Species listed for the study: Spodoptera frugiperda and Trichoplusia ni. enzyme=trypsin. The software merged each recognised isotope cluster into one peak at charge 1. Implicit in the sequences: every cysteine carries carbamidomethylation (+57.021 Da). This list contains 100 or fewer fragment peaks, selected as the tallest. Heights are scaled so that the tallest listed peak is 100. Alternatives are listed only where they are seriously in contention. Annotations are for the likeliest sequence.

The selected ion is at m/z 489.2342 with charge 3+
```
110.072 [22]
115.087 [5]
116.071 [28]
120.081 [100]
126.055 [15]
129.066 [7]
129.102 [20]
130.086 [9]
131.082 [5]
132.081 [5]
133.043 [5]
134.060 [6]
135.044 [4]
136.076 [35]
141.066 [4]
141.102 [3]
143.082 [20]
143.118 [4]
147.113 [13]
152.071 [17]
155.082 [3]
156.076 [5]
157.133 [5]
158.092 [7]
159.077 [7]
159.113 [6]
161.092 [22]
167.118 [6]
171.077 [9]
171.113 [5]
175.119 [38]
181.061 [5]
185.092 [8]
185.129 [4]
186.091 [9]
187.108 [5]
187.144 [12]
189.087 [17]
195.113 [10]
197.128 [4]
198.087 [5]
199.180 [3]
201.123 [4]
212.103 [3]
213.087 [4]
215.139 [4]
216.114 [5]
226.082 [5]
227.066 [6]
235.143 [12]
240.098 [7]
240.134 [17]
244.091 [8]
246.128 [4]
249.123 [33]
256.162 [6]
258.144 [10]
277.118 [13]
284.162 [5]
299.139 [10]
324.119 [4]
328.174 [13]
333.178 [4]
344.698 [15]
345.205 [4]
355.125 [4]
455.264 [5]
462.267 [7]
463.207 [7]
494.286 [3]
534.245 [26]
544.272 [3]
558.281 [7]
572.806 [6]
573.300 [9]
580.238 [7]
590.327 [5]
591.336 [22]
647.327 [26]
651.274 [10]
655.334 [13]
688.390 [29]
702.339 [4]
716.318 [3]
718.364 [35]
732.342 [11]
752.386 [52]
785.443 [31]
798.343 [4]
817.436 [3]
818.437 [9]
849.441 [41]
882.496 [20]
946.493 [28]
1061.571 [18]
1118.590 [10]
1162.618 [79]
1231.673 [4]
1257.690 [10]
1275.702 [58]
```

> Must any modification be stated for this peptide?
Yes, it carries oxidation on M11.

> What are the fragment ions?
110.072 (imm H); 120.081 (imm F); 158.092 (y1-17); 175.119 (y1); 249.123 (a2); 277.118 (b2); 328.174 (y5^2+); 494.286 (y4-64); 558.281 (y4); 591.336 (y5-64); 655.334 (y5); 688.390 (y6-64); 752.386 (y6); 785.443 (y7-64); 849.441 (y7); 882.496 (y8-64); 946.493 (y8)

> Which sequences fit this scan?
* FEQDPPPPHVM[Oxidation]R, probability 0.99

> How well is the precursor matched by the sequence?
The calculated m/z comes out at 489.2346, for an error of -0.8 ppm.

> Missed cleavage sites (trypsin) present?
No.